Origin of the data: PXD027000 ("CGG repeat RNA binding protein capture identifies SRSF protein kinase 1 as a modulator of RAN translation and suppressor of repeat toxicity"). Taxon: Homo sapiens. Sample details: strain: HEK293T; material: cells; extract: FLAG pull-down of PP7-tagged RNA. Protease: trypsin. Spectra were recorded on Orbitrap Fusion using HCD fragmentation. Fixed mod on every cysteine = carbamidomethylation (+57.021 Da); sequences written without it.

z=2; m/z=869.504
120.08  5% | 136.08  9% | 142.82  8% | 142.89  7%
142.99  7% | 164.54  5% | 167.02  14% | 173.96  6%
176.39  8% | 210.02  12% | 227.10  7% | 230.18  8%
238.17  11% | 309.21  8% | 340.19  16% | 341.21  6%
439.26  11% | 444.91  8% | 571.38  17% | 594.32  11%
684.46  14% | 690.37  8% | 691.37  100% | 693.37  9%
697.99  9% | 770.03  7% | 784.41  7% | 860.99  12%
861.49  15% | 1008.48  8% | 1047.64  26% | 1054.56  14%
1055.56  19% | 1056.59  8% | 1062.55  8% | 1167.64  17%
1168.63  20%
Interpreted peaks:
  238.17 y2
  309.21 y3
  594.32 y6
  691.37 y7
  1054.56 y10
  1167.64 y11
  230.18 b2
  571.38 b5
  684.46 b6
  1047.64 b9
  341.21 b3-H2O
  860.99 precursor-NH3++
  227.10 int PE
  340.19 int PEL
  136.08 imm Y
  861.49 precursor-NH3++ 13C
  1055.56 y10 13C
What it could be:
* K[+4.0251]PELVISYLPPGMASK[+4.0251] (strong)
Chemical formula: C80H124[2H]8N18O22S
Theoretical neutral mass: 1736.9986 Da
Cleavages seen: 7 of 15
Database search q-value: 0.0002
Precursor neutral mass: 1736.993 Da
Order not fixed by the main ion series: K1-P2, E3-V5, S7-L9, P11-M13, S15-K16